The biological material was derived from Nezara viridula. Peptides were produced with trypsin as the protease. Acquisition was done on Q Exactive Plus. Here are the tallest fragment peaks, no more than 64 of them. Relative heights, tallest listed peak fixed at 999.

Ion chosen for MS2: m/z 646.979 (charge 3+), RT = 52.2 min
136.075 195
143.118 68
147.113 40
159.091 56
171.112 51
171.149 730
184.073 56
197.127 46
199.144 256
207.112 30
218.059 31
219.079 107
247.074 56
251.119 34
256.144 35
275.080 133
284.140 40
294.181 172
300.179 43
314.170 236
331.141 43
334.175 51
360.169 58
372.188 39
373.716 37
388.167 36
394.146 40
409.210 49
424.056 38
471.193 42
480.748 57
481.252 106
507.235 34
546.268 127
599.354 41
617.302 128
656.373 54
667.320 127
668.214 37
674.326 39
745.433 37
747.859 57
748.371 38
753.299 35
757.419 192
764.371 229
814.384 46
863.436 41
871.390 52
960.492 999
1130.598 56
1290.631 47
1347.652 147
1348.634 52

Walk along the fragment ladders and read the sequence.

The neutral mass calculated from the precursor m/z 646.979 and charge 3+ is 1937.915 Da.

y ions read from the C-terminal end; the starting point is water plus a proton (19.018):
y1 147.113: +128.095 = K
y2 294.181: +147.068 = F
y3 409.210: +115.029 = D
y4 546.268: +137.058 = H
y5 617.302: +71.034 = A
y6 764.371: +147.069 = F
y7 863.436: +99.065 = V
y8 960.492: +97.056 = P
y10 1130.598: +170.106 = tentatively A + V, or G + L/I, order unknown
y11 1290.631: +160.033 = C(+57.02)
y12 1347.652: +57.021 = G
MH+ - last y ion: 591.27 = an open gap

b series, N-terminal end first, starting from the mass of a proton (1.007):
b2 199.144: +198.137 = maybe V + V
b3 314.170: +115.026 = D

Between the cleavages of b 314.170 and y 1347.652, by the precursor mass: 278.11 = tentatively D + Y, or F + M, order unknown

Sequence with mass gaps: <198.137>D<278.11>GC(cam)<170.106>PVFAHDFK.

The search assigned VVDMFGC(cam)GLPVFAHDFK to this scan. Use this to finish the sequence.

Gap 198.137 -> VV (198.137)
Gap 278.11 -> MF (278.109)
Gap 170.106 -> GL (170.106)
Total: 1937.917 Da calculated, 1937.915 Da from the precursor.

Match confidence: firm, 99%
Peak labels: int(GL-CO) at 143.118, y1 at 147.113, int(GL) at 171.112, a2 at 171.149, int(PV) at 197.127, b2 at 199.144, int(GC(cam)) at 218.059, int(DM-CO) at 219.079, int(DM) at 247.074, int(GC(cam)G) at 275.080, y2 at 294.181, b3 at 314.170, int(C(cam)GL) at 331.141, int(GC(cam)GL) at 388.167, y3 at 409.210, y8++ at 480.748, y4 at 546.268, y5 at 617.302, int(PVFAHD) at 667.320, y12++ at 674.326, y13++ at 747.859, y6 at 764.371, y7 at 863.436, y8 at 960.492, y10 at 1130.598, y11 at 1290.631, y12 at 1347.652